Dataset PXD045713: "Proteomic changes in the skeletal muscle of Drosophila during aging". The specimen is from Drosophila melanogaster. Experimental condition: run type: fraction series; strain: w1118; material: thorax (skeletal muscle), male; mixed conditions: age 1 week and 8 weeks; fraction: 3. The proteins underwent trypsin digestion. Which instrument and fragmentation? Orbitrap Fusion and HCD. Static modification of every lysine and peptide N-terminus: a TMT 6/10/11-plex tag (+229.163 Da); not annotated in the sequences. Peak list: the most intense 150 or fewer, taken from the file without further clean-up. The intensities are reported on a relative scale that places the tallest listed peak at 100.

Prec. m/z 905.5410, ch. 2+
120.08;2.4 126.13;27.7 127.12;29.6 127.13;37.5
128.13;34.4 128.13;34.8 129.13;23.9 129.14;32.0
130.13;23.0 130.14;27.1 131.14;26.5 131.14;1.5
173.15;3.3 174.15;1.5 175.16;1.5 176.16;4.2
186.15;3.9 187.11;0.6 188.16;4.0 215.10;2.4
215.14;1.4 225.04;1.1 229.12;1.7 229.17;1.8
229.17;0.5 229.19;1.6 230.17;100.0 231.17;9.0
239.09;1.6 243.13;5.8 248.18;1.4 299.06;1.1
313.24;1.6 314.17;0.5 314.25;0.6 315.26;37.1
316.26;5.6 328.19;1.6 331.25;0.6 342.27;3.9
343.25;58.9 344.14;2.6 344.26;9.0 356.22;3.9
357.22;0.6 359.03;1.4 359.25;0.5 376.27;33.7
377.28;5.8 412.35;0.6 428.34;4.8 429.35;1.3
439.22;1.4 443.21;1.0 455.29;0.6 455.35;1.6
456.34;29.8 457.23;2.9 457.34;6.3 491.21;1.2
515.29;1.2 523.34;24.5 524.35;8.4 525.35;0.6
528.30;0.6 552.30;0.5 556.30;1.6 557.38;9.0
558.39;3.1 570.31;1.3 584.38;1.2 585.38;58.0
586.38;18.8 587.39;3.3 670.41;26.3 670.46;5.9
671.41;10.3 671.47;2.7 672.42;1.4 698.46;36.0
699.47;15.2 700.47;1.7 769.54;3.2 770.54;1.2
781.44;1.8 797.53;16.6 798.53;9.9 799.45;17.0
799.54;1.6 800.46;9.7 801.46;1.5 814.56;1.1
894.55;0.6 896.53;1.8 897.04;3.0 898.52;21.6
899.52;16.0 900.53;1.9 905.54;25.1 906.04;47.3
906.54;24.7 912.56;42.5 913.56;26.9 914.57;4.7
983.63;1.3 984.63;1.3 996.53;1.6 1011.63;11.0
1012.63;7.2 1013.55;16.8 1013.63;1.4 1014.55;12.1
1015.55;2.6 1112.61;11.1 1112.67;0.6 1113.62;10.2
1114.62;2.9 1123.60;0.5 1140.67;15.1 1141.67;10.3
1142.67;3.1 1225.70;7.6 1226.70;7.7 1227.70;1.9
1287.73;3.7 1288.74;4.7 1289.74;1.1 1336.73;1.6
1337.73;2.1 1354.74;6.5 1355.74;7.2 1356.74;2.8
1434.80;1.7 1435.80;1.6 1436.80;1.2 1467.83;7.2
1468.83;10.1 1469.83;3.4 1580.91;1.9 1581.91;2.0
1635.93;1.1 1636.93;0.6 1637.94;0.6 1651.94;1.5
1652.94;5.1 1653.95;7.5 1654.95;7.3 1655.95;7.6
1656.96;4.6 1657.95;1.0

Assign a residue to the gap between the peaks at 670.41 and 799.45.
The residue mass of glutamate (E) is 129.04, which matches the gap of 129.04.

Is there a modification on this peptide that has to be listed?
The answer is no.

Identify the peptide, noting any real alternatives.
IIELVDVEFFK
P(correct): 99%

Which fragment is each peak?
376.27 is y1, 523.34 is y2, 670.41 is y3, 799.45 is y4, 898.52 is y5, 1013.55 is y6, 1112.61 is y7, 1225.70 is y8, 1354.74 is y9, 1467.83 is y10, 343.25 is b1, 456.34 is b2, 585.38 is b3, 698.46 is b4, 797.53 is b5, 912.56 is b6, 1011.63 is b7, 1140.67 is b8, 1287.73 is b9, 1434.80 is b10, 359.25 is y1-NH3, 781.44 is y4-H2O, 996.53 is y6-NH3, 1336.73 is y9-H2O, 894.55 is b6-H2O, 315.26 is a1, 428.34 is a2, 557.38 is a3, 670.46 is a4, 769.54 is a5, 983.63 is a7, 1112.67 is a8, 896.53 is precursor-H2O(2+), 905.54 is precursor(2+), 187.11 is int VD-CO, 215.10 is int VD, 215.14 is int IE-CO, 229.12 is int VE, 243.13 is int IE, 314.17 is int VDV, 328.19 is int LVD, 344.14 is int DVE, 356.22 is int IEL, 443.21 is int VDVE, 455.29 is int IELV, 457.23 is int ELVD, 491.21 is int DVEF, 120.08 is imm. F, 230.17 is intact tag, 126.13 is reporter, 127.12 is reporter, 127.13 is reporter, 128.13 is reporter, 128.13 is reporter, 129.13 is reporter, 129.14 is reporter, 130.13 is reporter, 130.14 is reporter, 131.14 is reporter, 131.14 is reporter, 231.17 is intact tag iso1, 316.26 is a1 iso1, 344.26 is b1 iso1, 357.22 is int IEL iso1, 377.28 is y1 iso1, 429.35 is a2 iso1, 457.34 is b2 iso1, 524.35 is y2 iso1, 525.35 is y2 iso2, 558.39 is a3 iso1, 586.38 is b3 iso1, 587.39 is b3 iso2, 671.41 is y3 iso1, 671.47 is a4 iso1, 672.42 is y3 iso2, 699.47 is b4 iso1, 700.47 is b4 iso2, 770.54 is a5 iso1, 798.53 is b5 iso1, 799.54 is b5 iso2, 800.46 is y4 iso1, 801.46 is y4 iso2, 897.04 is precursor-H2O(2+) iso1, 899.52 is y5 iso1, 900.53 is y5 iso2, 906.04 is precursor(2+) iso1, 906.54 is precursor(2+) iso2, 913.56 is b6 iso1, 914.57 is b6 iso2, 984.63 is a7 iso1, 1012.63 is b7 iso1, 1013.63 is b7 iso2, 1014.55 is y6 iso1, 1015.55 is y6 iso2, 1113.62 is y7 iso1, 1114.62 is y7 iso2, 1141.67 is b8 iso1, 1142.67 is b8 iso2, 1226.70 is y8 iso1, 1227.70 is y8 iso2, 1288.74 is b9 iso1, 1289.74 is b9 iso2, 1337.73 is y9-H2O iso1, 1355.74 is y9 iso1, 1356.74 is y9 iso2, 1435.80 is b10 iso1, 1436.80 is b10 iso2, 1468.83 is y10 iso1, 1469.83 is y10 iso2

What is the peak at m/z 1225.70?
m/z 1225.70 is due to y8, that is, the last 8 residues (LVDVEFFK), charge 1+.

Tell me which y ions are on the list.
y1, y2, y3, y4, y5, y6, y7, y8, y9 and y10.

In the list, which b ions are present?
b1, b2, b3, b4, b5, b6, b7, b8, b9 and b10.